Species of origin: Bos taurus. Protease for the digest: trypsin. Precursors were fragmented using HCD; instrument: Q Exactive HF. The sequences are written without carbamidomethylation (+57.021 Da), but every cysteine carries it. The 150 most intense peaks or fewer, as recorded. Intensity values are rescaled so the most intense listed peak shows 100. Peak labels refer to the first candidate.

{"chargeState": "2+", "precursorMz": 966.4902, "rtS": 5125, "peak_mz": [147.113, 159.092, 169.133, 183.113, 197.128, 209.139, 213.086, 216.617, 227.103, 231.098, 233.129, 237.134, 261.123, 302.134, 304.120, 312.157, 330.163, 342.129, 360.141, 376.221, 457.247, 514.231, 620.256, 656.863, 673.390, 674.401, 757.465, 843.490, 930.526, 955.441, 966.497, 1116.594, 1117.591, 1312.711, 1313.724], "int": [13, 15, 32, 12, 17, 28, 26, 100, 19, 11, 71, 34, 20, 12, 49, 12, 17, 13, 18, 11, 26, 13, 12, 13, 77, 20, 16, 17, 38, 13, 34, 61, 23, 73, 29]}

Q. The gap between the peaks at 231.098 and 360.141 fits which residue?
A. Observed 129.043, residue mass 129.043, matched to glutamate (E).

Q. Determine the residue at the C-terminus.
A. The residue is lysine (K).

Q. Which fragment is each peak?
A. 147.11 [y1] | 159.09 [imm W] | 169.13 [internal-PV-CO] | 197.13 [internal-PV] | 213.09 [b2-H2O] | 227.10 [internal-EP] | 231.10 [b2] | 233.13 [internal-PY-CO] | 261.12 [internal-PY] | 342.13 [b3-H2O] | 360.14 [b3] | 376.22 [y3] | 457.25 [y9-NH3++] | 620.26 [b5] | 656.86 [y12++] | 673.39 [y6] | 843.49 [y8] | 930.53 [y9] | 966.50 [parent++] | 1116.59 [y10] | 1117.59 [y10 13C] | 1312.71 [y12] | 1313.72 [y12 13C]

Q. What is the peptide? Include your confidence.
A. ETEPYPVWSGLPSLQTK - almost certain, 99%

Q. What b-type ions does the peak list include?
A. b2, b3 and b5.

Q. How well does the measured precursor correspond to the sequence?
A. Calculated m/z: 966.4911; error: -0.9 ppm.

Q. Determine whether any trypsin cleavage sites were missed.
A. None were missed.